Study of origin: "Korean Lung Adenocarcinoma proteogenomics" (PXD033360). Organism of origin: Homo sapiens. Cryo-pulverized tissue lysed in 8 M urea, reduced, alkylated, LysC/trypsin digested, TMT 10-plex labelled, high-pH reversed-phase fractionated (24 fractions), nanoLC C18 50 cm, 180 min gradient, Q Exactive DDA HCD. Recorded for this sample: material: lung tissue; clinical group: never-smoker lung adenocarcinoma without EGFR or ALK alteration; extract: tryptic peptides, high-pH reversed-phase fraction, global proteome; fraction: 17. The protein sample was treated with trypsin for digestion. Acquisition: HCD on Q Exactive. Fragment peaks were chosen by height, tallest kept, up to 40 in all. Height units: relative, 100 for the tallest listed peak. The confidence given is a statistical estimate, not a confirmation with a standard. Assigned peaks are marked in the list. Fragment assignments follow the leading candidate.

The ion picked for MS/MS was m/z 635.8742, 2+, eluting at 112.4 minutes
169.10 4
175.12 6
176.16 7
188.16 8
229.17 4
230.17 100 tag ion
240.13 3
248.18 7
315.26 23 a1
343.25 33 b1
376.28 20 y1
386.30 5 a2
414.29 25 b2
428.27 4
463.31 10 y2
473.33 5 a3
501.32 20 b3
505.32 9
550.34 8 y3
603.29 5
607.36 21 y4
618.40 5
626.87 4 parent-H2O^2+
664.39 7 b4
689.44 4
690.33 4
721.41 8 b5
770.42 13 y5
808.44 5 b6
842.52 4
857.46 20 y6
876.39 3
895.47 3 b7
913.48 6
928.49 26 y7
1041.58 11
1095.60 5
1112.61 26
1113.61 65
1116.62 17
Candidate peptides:
- [+229.1629]-LASYGSSK[+229.1629], probability 0.99
Formula: C51[13C]8H97N11[15N]2O17 | Error: +0.3 ppm | Intensity explained: 63% | Bonds covered: 7 of 7 | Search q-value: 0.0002 | Taxon: Homo sapiens | Precursor neutral mass: 1269.734 Da | Stretches of unproven order: none